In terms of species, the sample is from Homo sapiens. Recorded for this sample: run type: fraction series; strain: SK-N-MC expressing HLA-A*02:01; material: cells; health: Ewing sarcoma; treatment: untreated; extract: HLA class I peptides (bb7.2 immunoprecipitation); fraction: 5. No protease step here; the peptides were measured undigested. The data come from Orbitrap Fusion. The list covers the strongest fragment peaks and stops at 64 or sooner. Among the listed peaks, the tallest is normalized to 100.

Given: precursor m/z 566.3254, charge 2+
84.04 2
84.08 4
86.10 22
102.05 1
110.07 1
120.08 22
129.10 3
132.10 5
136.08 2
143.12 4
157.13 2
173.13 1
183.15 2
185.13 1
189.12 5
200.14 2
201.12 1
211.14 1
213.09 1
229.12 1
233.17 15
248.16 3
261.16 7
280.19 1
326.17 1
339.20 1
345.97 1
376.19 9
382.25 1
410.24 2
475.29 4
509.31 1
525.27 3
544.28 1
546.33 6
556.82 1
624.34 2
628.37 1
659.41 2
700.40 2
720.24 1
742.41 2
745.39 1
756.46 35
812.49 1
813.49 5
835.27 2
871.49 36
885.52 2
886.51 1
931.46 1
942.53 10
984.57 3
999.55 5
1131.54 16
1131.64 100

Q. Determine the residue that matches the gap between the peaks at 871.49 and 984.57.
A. The residue mass of leucine or isoleucine (L/I) is 113.08, which matches the gap of 113.08.

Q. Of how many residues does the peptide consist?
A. Its length is 11 residues.

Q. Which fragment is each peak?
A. 248.16: y2; 475.29: y5; 546.33: y6; 659.41: y7; 756.46: y8; 871.49: y9; 984.57: y10; 261.16: b2; 376.19: b3; 129.10: y1-H2O; 233.17: a2; 1131.64: precursor; 157.13: internal LA-CO; 173.13: internal VT-CO; 183.15: internal PL-CO; 185.13: internal LA; 201.12: internal VT; 211.14: internal PL; 213.09: internal DP; 229.12: internal LD; 326.17: internal LDP; 339.20: internal PLAG; 410.24: internal PLAGA; 509.31: internal PLAGAV; 84.08: imm. K-NH3; 86.10: imm. L/I; 120.08: imm. F

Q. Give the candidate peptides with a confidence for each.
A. FLDPLAGAVTK
Chance of being right: 99%